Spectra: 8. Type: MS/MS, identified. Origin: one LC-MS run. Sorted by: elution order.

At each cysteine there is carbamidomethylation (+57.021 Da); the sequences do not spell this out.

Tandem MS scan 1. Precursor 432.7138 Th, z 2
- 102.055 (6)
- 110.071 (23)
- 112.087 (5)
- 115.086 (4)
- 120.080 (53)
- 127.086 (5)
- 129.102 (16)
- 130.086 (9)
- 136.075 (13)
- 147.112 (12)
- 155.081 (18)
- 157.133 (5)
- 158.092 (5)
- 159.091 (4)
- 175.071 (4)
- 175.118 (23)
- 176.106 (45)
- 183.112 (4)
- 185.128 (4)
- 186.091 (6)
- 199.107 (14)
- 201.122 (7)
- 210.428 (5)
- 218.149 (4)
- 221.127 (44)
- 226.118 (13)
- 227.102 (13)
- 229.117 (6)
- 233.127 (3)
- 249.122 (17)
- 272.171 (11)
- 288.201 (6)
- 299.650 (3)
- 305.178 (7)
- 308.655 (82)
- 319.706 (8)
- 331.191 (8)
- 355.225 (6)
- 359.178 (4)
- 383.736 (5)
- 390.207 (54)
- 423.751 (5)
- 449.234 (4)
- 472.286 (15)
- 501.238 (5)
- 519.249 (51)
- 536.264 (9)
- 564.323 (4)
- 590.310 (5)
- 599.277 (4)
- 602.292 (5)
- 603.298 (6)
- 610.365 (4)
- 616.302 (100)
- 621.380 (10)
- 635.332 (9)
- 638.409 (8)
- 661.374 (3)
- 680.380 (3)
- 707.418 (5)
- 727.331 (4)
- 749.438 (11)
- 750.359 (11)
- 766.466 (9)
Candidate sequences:
* FTPEGGTR, probability 0.99
Modified residues: none | Protein match: Mitochondrial carnitine/acylcarnitine carrier protein-like (LOC116287794, A0A6P8H1T1) | Measured neutral mass: 863.413 Da | Order not fixed by the main ion series: G5-T7
Peak identities: 175.118 y1, 390.207 y4, 519.249 y5, 616.302 y6, 308.655 y6++, 359.178 y7++, 249.122 b2, 158.092 y1-NH3, 501.238 y5-H2O, 599.277 y6-NH3, 299.650 y6-H2O++, 221.127 a2, 199.107 int(TP), 227.102 int(PE), 102.055 imm E, 112.087 imm R-NH3, 120.080 imm F

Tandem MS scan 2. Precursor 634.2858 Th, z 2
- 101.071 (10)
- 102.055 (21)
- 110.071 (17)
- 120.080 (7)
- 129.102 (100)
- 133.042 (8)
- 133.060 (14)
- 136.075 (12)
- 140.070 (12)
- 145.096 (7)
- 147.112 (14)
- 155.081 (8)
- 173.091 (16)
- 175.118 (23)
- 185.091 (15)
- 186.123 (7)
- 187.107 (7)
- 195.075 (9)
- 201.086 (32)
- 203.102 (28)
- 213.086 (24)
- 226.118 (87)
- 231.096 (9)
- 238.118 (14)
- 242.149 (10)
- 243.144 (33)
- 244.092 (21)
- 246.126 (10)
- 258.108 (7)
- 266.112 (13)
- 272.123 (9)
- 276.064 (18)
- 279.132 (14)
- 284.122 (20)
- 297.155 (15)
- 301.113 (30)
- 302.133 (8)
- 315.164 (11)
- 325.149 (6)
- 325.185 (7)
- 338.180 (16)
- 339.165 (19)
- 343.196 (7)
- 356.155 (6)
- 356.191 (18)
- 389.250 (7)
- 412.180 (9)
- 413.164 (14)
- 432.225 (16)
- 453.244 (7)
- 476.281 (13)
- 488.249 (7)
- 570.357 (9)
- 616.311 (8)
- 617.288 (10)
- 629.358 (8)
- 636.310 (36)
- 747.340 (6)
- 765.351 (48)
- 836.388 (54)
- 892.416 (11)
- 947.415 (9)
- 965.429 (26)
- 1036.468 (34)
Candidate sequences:
* ETAEAECSTLR via the M+1 peak, probability 0.99
Modified residues: only the fixed ones | Protein match: Outer dense fiber protein 2-like (LOC116304927, A0A6P8IUH0) | Measured neutral mass: 1266.557 Da (M+1 peak) | Order not fixed by the main ion series: E1-T2, T9-L10
Peak identities: 175.118 y1, 389.250 y3, 476.281 y4, 636.310 y5, 765.351 y6, 836.388 y7, 965.429 y8, 1036.468 y9, 231.096 b2, 302.133 b3, 747.340 y6-H2O, 947.415 y8-H2O, 213.086 b2-H2O, 284.122 b3-H2O, 413.164 b4-H2O, 102.055 a1, 203.102 a2, 272.123 int(AEA), 133.042 imm C(cam)

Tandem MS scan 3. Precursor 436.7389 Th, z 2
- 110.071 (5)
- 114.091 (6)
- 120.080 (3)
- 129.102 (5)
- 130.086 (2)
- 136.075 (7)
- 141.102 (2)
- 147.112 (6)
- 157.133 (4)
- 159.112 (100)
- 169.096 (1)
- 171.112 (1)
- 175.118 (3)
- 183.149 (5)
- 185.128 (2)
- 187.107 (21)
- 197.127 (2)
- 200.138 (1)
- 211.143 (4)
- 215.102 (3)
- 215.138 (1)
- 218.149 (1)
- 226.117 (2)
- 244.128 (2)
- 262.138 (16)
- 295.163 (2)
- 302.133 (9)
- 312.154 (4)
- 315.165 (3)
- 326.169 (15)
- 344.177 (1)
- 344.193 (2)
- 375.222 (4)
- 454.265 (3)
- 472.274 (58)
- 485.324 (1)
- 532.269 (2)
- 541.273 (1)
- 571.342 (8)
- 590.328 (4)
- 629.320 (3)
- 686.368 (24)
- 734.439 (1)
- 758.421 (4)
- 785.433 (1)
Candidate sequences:
* SVDVPLDK, probability 0.99
Modified residues: none | Protein match: 60S ribosomal protein L27 (LOC116301138, A0A6P8IGQ3) | Measured neutral mass: 871.463 Da | Order not fixed by the main ion series: none
Peak identities: 147.112 y1, 262.138 y2, 375.222 y3, 472.274 y4, 571.342 y5, 686.368 y6, 785.433 y7, 187.107 b2, 302.133 b3, 129.102 y1-H2O, 130.086 y1-NH3, 244.128 y2-H2O, 454.265 y4-H2O, 169.096 b2-H2O, 159.112 a2, 183.149 int(PL-CO), 197.127 int(VP), 211.143 int(PL), 215.102 int(VD), 312.154 int(DVP), 326.169 int(PLD)

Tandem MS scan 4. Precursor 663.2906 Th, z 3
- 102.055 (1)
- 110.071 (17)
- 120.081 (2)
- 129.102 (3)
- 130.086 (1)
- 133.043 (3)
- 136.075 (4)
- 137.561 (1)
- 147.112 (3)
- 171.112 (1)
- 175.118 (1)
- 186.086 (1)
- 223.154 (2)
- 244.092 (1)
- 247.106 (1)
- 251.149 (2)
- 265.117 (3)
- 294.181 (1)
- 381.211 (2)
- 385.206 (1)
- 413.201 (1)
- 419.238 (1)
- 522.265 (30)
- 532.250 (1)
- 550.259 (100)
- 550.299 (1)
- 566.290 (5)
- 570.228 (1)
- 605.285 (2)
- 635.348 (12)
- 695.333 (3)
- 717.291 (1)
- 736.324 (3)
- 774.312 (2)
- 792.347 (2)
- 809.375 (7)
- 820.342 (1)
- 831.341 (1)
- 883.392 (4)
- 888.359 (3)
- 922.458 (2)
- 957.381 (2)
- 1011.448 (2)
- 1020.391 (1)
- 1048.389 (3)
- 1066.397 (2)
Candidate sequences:
* EYTGHFGGGCINEGQSFK, probability 0.90
Modified residues: only the fixed ones | Protein match: protein-ribulosamine 3-kinase (LOC116288769, A0A6P8H884) | Measured neutral mass: 1986.850 Da | Order not fixed by the main ion series: E1-C10, G14-Q15
Peak identities: 147.112 y1, 294.181 y2, 381.211 y3, 566.290 y5, 695.333 y6, 809.375 y7, 922.458 y8, 1066.397 b10, 129.102 y1-H2O, 130.086 y1-NH3, 792.347 y7-NH3, 570.228 b5-H2O, 717.291 b6-H2O, 774.312 b7-H2O, 831.341 b8-H2O, 888.359 b9-H2O, 1048.389 b10-H2O, 102.055 a1, 265.117 a2, 110.071 imm H, 120.081 imm F, 133.043 imm C(cam), 136.075 imm Y

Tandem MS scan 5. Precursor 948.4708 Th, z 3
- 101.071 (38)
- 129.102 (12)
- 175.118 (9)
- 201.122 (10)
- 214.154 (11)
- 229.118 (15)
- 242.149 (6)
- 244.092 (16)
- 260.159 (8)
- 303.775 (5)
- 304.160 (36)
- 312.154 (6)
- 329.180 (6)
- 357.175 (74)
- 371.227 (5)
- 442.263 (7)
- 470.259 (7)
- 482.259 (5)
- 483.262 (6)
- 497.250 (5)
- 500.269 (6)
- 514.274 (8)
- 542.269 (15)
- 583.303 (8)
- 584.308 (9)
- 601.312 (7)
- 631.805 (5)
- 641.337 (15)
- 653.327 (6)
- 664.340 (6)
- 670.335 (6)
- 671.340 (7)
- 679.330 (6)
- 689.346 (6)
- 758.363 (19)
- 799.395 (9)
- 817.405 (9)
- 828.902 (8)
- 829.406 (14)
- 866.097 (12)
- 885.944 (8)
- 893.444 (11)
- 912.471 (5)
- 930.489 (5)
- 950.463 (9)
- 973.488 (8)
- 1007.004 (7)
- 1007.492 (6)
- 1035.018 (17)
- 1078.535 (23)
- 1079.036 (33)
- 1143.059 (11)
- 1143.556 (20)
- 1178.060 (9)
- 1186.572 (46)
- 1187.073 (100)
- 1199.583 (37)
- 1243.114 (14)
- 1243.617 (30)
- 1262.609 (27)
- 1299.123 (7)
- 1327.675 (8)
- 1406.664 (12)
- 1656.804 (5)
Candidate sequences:
* LDQISESGLEIAQ[Deamidated]EKPESKPEIDER via the M+2 peak, probability 0.90
Modified residues: deamidation on Q13 | Protein match: Spectrin beta chain (LOC116290061, A0A6P8HCV3) | Measured neutral mass: 2842.391 Da (M+2 peak) | Order not fixed by the main ion series: L1-D2, G8-I11, A12-E14, P16-E17, S18-K19, P20-D23
Peak identities: 175.118 y1, 304.160 y2, 758.363 y6, 973.488 y8, 1199.583 y10, 1327.675 y11, 664.340 y11++, 1656.804 y14, 828.902 y14++, 1035.018 y18++, 1078.535 y19++, 1143.059 y20++, 1186.572 y21++, 1243.114 y22++, 229.118 b2, 357.175 b3, 470.259 b4, 1178.060 y21-NH3++, 201.122 a2, 329.180 a3, 442.263 a4, 101.071 imm Q, 829.406 y14++ 13C, 1079.036 y19++ 13C, 1143.556 y20++ 13C, 1187.073 y21++ 13C, 1243.617 y22++ 13C

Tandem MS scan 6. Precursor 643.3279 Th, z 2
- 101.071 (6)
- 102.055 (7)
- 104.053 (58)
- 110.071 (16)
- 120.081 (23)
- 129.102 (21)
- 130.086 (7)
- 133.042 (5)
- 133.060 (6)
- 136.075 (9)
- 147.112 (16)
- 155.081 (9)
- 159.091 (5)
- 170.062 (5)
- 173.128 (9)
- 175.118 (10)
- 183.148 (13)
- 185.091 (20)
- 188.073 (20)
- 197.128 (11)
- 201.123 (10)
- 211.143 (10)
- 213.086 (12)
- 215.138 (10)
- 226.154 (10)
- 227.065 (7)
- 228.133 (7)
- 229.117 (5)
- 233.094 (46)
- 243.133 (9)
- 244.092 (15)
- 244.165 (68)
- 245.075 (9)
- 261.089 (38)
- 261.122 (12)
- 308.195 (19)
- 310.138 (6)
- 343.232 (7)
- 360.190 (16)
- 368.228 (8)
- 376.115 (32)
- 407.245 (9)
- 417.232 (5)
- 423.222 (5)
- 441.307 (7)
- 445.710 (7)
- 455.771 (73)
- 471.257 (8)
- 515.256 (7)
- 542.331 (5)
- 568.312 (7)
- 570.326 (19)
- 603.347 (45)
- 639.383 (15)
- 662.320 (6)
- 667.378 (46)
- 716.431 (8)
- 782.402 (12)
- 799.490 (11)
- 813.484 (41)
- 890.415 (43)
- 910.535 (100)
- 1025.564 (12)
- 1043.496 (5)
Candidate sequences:
* MEDPPLPYVPK, probability 0.99
Modified residues: none | Protein match: Probable protein disulfide-isomerase A4 isoform X1 (LOC116305047, A0A6P8IXX3) | Measured neutral mass: 1284.641 Da | Order not fixed by the main ion series: M1-E2, P7-Y8
Peak identities: 147.112 y1, 244.165 y2, 343.232 y3, 603.347 y5, 716.431 y6, 813.484 y7, 407.245 y7++, 910.535 y8, 455.771 y8++, 1025.564 y9, 261.089 b2, 376.115 b3, 129.102 y1-H2O, 130.086 y1-NH3, 226.154 y2-H2O, 233.094 a2, 183.148 int(PL-CO), 185.091 int(DP-CO), 197.128 int(VP), 211.143 int(PL), 213.086 int(DP), 227.065 int(ED-H2O), 245.075 int(ED), 261.122 int(PY), 308.195 int(PPL), 310.138 int(DPP), 360.190 int(PYV), 423.222 int(DPPL), 471.257 int(PLPY), 568.312 int(PPLPY), 570.326 int(PLPYV), 667.378 int(PPLPYV), 102.055 imm E, 104.053 imm M, 136.075 imm Y

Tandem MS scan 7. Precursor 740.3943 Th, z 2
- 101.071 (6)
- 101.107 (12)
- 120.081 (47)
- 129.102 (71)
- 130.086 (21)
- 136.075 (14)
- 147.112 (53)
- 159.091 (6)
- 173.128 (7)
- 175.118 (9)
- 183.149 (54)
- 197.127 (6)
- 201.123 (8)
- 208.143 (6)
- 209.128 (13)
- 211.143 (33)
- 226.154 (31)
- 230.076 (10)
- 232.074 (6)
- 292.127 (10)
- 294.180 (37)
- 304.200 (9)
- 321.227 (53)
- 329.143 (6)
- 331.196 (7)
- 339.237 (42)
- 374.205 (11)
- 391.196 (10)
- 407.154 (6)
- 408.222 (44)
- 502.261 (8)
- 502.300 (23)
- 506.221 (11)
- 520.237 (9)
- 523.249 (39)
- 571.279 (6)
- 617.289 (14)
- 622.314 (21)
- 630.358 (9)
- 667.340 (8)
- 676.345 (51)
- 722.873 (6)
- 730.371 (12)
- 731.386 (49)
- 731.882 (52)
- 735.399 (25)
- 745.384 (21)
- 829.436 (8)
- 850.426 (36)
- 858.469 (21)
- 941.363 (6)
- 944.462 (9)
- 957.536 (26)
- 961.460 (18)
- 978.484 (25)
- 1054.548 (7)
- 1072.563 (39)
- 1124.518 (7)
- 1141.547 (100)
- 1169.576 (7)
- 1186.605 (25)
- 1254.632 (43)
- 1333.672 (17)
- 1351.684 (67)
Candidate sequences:
* KPIYQDLVDNFK, probability 0.99
Modified residues: none | Protein match: Adenosine kinase (LOC116298541, A0A6P8IBL1) | Measured neutral mass: 1478.774 Da | Order not fixed by the main ion series: none
Peak identities: 147.112 y1, 294.180 y2, 408.222 y3, 523.249 y4, 622.314 y5, 735.399 y6, 850.426 y7, 978.484 y8, 1141.547 y9, 571.279 y9++, 1254.632 y10, 1351.684 y11, 676.345 y11++, 226.154 b2, 339.237 b3, 502.300 b4, 630.358 b5, 745.384 b6, 858.469 b7, 957.536 b8, 1072.563 b9, 1186.605 b10, 1333.672 b11, 667.340 b11++, 129.102 y1-H2O, 130.086 y1-NH3, 391.196 y3-NH3, 506.221 y4-NH3, 961.460 y8-NH3, 1124.518 y9-NH3, 208.143 b2-H2O, 209.128 b2-NH3, 321.227 b3-H2O, 1054.548 b9-H2O, 1169.576 b10-NH3, 101.107 a1, 731.386 precursor-H2O++, 731.882 precursor-NH3++, 183.149 int(PI-CO), 211.143 int(PI), 230.076 int(DN), 292.127 int(YQ), 329.143 int(VDN), 374.205 int(PIY), 407.154 int(YQD), 502.261 int(PIYQ), 520.237 int(IYQD), 617.289 int(PIYQD), 730.371 int(PIYQDL), 101.071 imm Q, 120.081 imm F, 136.075 imm Y

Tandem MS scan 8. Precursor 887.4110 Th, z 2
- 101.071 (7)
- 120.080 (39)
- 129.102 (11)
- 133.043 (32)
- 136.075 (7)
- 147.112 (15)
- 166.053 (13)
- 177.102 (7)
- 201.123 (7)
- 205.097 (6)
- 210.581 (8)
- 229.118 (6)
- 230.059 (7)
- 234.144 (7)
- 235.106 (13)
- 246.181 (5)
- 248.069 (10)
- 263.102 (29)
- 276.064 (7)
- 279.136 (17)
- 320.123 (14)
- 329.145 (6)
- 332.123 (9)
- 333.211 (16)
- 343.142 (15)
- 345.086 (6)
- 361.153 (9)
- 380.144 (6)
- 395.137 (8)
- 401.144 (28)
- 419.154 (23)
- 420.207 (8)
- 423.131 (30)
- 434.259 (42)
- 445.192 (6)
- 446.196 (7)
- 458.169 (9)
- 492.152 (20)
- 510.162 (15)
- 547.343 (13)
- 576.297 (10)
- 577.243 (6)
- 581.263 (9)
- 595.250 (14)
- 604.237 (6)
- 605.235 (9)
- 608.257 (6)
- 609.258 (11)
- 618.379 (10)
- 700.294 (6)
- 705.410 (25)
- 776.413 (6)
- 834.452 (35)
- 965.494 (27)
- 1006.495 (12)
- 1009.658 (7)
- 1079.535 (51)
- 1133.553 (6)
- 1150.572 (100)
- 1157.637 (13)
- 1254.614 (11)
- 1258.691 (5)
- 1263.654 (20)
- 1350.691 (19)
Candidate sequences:
* GFDAETFTESLGVADSK, probability 0.90
Modified residues: none | Protein match: guanylate kinase (LOC116288068, A0A6P8H575) | Measured neutral mass: 1772.807 Da | Order not fixed by the main ion series: G1-F2, A4-E5, T6-F7, T8-E9, S10-L11, G12-V13, A14-D15
Peak identities: 147.112 y1, 234.144 y2, 420.207 y4, 576.297 y6, 776.413 y8, 1006.495 y10, 1254.614 y12, 205.097 b2, 320.123 b3, 129.102 y1-H2O, 177.102 a2, 120.080 imm F

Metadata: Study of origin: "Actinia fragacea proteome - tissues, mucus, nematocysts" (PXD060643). The sample originates from Actinia fragacea. SDT lysis with sonication (tissues homogenised), FASP with trypsin digestion, C18 desalting; nano-LC-MS/MS on PepMap C18 column, Q Exactive HF, positive mode, data-dependent top-15 acquisition. Sample details: extract: SDT buffer protein extract, trypsin digest. Proteins were proteolysed with trypsin. Acquisition: HCD on Q Exactive HF.